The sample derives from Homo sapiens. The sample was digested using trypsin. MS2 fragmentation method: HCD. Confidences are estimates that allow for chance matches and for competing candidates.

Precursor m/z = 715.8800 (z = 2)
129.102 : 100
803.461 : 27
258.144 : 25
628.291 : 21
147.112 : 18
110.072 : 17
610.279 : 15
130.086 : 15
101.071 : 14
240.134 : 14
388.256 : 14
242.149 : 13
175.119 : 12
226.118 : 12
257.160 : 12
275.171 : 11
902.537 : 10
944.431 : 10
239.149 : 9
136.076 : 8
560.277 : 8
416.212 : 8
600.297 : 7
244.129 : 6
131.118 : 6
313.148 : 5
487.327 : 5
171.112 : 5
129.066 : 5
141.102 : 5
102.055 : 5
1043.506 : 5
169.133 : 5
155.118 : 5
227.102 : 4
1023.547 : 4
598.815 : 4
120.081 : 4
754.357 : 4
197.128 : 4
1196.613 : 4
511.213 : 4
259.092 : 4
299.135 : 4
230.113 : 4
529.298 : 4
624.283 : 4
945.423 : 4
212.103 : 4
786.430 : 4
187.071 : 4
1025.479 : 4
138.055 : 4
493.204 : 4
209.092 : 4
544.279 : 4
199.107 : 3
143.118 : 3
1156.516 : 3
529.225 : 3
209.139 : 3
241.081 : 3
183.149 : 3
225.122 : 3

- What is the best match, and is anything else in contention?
  [Gln->pyro-Glu]-QSSDKVSTQVLQK (0.99)

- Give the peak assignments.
  101.071 -> Imm-Q, 129.102 -> y1-18, 130.086 -> y1-17, 147.112 -> y1, 257.160 -> y2-18, 258.144 -> y2-17, 275.171 -> y2, 388.256 -> y3, 416.212 -> int. VSTQ, 487.327 -> y4, 511.213 -> b5-18, 529.225 -> b5, 600.297 -> a6, 610.279 -> b6-18, 628.291 -> b6, 786.430 -> y7-17, 803.461 -> y7, 902.537 -> y8, 944.431 -> b9, 1025.479 -> b10-18, 1043.506 -> b10

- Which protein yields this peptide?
  Dedicator of cytokinesis protein 8 (DOCK8, Q8NF50), residues 1344 to 1356.

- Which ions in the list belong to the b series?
  b5, b6, b9 and b10.

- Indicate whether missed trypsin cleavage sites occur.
  The sequence shows 1: after K5.